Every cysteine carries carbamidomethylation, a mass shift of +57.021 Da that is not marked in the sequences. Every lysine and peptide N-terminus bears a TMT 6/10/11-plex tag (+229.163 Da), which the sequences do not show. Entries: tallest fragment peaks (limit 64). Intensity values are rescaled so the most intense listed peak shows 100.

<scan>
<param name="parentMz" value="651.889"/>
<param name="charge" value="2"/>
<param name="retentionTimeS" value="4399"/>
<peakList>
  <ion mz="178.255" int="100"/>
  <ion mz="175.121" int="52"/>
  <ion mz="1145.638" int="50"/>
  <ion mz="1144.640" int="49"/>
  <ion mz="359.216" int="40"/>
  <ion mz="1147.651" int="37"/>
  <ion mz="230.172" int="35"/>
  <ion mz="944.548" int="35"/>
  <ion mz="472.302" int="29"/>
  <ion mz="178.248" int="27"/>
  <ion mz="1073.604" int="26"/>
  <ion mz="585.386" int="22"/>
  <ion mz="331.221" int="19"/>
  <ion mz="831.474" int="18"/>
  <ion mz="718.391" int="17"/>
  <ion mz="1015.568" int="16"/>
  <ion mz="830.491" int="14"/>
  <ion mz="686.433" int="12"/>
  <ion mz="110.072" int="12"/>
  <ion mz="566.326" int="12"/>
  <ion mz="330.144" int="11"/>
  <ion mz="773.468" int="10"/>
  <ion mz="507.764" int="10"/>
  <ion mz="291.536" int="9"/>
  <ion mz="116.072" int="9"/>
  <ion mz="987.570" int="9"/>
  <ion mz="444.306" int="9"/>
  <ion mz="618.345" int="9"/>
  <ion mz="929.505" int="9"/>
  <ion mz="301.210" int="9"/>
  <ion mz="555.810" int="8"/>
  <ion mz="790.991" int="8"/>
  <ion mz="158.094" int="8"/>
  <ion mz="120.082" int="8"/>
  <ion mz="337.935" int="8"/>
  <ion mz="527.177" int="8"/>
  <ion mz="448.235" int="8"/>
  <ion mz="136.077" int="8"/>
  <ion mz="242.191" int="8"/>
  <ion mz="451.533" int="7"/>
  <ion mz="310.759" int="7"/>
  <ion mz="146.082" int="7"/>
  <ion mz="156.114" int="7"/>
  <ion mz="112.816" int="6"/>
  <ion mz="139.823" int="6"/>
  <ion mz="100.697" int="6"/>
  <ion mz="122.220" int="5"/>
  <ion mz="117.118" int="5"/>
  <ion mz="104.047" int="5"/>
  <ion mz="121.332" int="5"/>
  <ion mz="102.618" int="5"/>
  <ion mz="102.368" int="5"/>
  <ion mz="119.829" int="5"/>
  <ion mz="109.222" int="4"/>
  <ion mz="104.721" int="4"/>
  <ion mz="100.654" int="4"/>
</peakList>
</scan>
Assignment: ELITSGNAIR (confidence 99%)
PTMs: only the fixed ones
Formula: C53[13C]4H100N15[15N]O18
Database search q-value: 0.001
Source protein: Amidohydrolase 2 (Dhaf_1832, B8FQI4)
Position in protein: 333-342
Organism: Desulfitobacterium hafniense
Order taken from the database: N7-A8
Ion assignments: 158.094 = y1-NH3; 175.121 = y1; 230.172 = whole tag; 330.144 = internal SGNA; 331.221 = a1; 359.216 = b1; 444.306 = a2; 472.302 = b2; 585.386 = b3; 686.433 = b4; 718.391 = y7; 773.468 = b5; 830.491 = b6; 831.474 = y8; 987.570 = a8; 1015.568 = b8

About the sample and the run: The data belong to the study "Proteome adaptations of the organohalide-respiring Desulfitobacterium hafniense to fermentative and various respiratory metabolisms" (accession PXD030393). The sample comes from Desulfitobacterium hafniense DCB-2. Sample conditions: strain: DCB-2; material: cells; extract: OFF-Gel peptide fraction; fraction: 08. Enzyme used for proteolysis: trypsin. Instrument: Orbitrap Fusion Lumos (fragmentation by HCD).